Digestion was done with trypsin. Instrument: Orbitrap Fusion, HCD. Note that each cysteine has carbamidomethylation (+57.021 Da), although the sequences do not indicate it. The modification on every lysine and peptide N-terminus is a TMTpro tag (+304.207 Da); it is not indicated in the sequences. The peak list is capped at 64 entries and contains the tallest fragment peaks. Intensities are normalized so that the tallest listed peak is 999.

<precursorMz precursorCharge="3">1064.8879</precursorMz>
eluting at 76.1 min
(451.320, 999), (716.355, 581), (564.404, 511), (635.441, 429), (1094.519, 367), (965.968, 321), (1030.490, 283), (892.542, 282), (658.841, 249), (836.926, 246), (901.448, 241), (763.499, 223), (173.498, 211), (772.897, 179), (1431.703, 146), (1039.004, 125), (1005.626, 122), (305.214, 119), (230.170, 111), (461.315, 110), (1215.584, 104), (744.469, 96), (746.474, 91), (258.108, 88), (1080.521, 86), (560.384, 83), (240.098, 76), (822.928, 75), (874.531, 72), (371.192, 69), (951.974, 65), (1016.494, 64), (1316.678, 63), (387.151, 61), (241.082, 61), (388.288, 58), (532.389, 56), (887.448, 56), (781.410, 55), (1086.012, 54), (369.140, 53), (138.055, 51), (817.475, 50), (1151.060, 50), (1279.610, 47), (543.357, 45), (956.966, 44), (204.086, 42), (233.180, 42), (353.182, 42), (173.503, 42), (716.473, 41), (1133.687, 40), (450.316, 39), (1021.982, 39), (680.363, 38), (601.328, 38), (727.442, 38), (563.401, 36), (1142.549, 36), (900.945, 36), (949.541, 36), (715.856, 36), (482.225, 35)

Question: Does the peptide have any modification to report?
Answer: No, nothing to report.

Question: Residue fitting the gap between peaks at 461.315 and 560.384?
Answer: A gap of 99.069 fits valine (V), residue mass 99.068.

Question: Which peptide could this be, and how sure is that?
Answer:
- RVPSPGSSEDDLQEEEQLEQAIK: very high

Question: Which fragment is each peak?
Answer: y1 = 451.32; b11++ = 716.36; y2 = 564.40; y3 = 635.44; b17++ = 1094.52; b15++ = 965.97; b16++ = 1030.49; y5 = 892.54; b10++ = 658.84; b13++ = 836.93; b14++ = 901.45; y4 = 763.50; b12++ = 772.90; b11 = 1431.70; y6 = 1005.63; cleaved tag = 305.21; b1 = 461.32; b19++ = 1215.58; b4 = 744.47; y4-NH3 = 746.47; int QE = 258.11; b2 = 560.38; int QE-H2O = 240.10; y5-H2O = 874.53; int LQE = 371.19; b10 = 1316.68; int QEE = 387.15; a2 = 532.39; b17-NH3++ = 1086.01; int QEE-H2O = 369.14; b18++ = 1151.06; b20++ = 1279.61; b2-NH3 = 543.36; b15-H2O++ = 956.97; int LQE-H2O = 353.18; a4 = 716.47; y7 = 1133.69; b16-NH3++ = 1021.98; b9++ = 601.33; b4-NH3 = 727.44; b18-NH3++ = 1142.55

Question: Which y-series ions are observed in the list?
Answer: y1, y2, y3, y4, y5, y6 and y7.